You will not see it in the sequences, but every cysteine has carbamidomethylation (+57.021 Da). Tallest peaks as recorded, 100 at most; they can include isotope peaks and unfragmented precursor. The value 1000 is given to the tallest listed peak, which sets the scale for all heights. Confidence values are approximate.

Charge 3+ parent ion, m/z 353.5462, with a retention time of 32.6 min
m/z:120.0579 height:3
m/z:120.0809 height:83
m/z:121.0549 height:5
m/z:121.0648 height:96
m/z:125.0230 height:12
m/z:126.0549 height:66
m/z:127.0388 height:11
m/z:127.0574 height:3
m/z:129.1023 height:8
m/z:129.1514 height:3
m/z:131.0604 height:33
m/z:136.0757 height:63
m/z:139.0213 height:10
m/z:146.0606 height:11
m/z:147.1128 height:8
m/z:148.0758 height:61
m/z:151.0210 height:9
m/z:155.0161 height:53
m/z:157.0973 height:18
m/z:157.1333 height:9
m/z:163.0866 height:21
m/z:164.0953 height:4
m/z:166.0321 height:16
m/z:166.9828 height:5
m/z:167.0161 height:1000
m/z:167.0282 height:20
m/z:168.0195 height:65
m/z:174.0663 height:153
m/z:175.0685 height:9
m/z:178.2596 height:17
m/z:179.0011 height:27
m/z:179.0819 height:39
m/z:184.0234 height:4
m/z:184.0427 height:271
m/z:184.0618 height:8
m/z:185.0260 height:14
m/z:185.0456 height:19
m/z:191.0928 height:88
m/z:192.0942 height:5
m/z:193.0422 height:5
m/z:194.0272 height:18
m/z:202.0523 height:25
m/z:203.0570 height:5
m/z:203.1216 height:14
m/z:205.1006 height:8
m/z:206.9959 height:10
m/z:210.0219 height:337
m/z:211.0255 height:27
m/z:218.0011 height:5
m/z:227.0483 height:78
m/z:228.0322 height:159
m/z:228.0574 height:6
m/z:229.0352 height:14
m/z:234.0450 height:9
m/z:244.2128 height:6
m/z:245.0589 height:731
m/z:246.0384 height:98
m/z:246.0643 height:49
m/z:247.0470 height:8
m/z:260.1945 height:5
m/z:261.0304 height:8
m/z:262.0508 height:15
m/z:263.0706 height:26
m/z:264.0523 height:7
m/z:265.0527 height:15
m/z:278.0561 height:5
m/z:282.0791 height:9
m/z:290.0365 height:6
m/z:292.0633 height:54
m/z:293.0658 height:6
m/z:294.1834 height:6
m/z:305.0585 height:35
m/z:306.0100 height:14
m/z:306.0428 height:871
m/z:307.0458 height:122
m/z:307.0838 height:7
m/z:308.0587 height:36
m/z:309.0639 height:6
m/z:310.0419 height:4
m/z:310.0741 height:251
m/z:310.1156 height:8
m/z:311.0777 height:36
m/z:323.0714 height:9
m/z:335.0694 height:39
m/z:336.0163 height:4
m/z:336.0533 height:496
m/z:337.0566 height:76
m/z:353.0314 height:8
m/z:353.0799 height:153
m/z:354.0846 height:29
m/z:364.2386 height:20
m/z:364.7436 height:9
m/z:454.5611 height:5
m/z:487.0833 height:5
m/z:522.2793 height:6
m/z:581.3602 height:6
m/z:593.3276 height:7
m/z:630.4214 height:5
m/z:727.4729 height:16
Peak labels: 129.1023 = y1-H2O+ | 147.1128 = y1+ | 205.1006 = a2+ | 260.1945 = y2+ | 364.2386 = y6++ | 364.7436 = y6++ 13C | 630.4214 = y5+ | 727.4729 = y6+
Peptide: TMVPEKLLK
Conf.: 0.60

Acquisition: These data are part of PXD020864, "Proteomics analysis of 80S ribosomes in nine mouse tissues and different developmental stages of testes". Origin (species): Mus musculus. The sample: material: brain; time: adult; extract: 80S ribosome (monosome) proteins. The proteins were cleaved with trypsin. The fragmentation method was HCD, and the measurements were made on Orbitrap Fusion Lumos.